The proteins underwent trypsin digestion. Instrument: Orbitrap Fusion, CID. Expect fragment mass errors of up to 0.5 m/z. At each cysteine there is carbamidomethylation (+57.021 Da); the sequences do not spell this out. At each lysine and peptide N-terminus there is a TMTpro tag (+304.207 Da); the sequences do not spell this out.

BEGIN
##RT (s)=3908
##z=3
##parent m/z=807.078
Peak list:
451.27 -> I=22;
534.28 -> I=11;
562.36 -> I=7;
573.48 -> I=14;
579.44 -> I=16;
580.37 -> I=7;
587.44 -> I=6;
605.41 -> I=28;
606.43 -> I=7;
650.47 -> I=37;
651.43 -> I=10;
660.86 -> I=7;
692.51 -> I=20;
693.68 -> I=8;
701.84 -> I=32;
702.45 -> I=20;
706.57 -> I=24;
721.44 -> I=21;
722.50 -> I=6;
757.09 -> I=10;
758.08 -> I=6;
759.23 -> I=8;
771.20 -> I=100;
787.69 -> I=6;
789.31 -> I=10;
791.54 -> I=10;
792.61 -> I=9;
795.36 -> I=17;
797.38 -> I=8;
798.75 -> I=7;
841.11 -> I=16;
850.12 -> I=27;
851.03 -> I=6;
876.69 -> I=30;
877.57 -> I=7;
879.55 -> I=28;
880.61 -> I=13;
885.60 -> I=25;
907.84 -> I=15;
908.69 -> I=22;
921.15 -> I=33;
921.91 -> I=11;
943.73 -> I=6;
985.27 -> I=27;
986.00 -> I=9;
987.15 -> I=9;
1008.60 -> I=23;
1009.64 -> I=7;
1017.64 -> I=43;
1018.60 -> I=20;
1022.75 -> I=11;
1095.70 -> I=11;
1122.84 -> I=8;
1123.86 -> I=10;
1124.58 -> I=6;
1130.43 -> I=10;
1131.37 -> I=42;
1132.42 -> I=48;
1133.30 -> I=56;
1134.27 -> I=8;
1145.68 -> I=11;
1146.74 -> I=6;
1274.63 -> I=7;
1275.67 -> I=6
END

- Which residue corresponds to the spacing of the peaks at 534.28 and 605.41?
  A residue mass of 71.04, that of alanine (A), matches the observed gap of 71.13.

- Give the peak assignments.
  451.27: y_1 +K | 579.44: y_2 +Q | 650.47: y_3 +A | 721.44: y_4 +A | 879.55: y_6 +AS | 1008.60: y_7 +E | 1145.68: y_8 +H | 701.84: y_10(2+) +PC | 787.69: y_12(2+) +GN | 907.84: y_15(2+) +PGS | 943.73: y_16(2+) +A | 1022.75: y_18(2+) +AS | 534.28: b_3 +AAS | 605.41: b_4 +A | 702.45: b_5 +P | 1017.64: b_9 | 1274.63: b_11 +PC | 706.57: b_12(2+) +H | 771.20: b_13(2+) +E | 850.12: b_15(2+) +AS | 921.15: b_17(2+) +AA | 985.27: b_18(2+) +Q | 562.36: y_2-NH3 | 791.54: y_5-NH3 | 587.44: b_4-H2O | 797.38: b_14-H2O(2+) | 841.11: b_15-H2O(2+) | 876.69: b_16-H2O(2+) | 573.48: y_8(2+) or y_14(3+) | 885.60: b_16(2+) or b_8-H2O | 580.37: y_2 iso1 | 606.43: b_4 iso1 | 651.43: y_3 iso1 | 722.50: y_4 iso1 | 880.61: y_6 iso1 | 1009.64: y_7 iso1 | 1018.60: b_9 iso1 | 1146.74: y_8 iso1 | 1275.67: b_11 iso1

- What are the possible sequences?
  1) AASAPGSGNPCHEASAAQK, 99%